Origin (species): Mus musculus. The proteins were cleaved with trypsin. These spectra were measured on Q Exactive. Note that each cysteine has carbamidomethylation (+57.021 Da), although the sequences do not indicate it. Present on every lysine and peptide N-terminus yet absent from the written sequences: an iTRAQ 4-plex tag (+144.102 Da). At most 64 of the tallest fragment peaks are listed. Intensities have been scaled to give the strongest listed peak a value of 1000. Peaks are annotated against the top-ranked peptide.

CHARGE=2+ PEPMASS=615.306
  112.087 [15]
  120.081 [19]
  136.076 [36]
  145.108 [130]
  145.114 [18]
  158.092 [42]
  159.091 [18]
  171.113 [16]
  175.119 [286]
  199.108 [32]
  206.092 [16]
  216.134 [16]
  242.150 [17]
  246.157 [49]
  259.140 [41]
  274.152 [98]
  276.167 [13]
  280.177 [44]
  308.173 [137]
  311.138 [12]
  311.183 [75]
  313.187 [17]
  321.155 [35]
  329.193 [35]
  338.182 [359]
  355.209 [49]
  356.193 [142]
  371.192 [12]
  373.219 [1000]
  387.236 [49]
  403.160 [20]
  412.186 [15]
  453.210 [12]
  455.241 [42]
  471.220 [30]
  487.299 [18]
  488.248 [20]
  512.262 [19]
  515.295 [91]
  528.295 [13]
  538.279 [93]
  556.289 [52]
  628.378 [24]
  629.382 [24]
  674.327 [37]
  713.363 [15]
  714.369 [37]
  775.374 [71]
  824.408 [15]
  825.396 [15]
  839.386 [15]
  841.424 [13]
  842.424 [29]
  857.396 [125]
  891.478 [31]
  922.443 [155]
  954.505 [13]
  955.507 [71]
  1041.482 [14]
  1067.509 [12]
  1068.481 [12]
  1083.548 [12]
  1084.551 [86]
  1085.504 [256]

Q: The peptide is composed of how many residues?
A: A total of 8 residues.

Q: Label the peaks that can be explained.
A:
- 175.119: y1
- 276.167: y2
- 373.219: y3
- 488.248: y4
- 674.327: y5
- 775.374: y6
- 922.443: y7
- 308.173: b1
- 455.241: b2
- 556.289: b3
- 857.396: b5
- 158.092: y1-NH3
- 259.140: y2-NH3
- 355.209: y3-H2O
- 356.193: y3-NH3
- 471.220: y4-NH3
- 453.210: y7-NH3 2+
- 538.279: b3-H2O
- 839.386: b5-H2O
- 280.177: a1
- 528.295: a3
- 171.113: int(PT-CO)
- 199.108: int(PT)
- 403.160: int(TWD)
- 112.087: imm R-NH3
- 120.081: imm F
- 136.076: imm Y
- 159.091: imm W
- 145.108: whole tag

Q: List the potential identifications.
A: {"YFTWDPTR": "high"}

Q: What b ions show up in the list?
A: b1, b2, b3 and b5.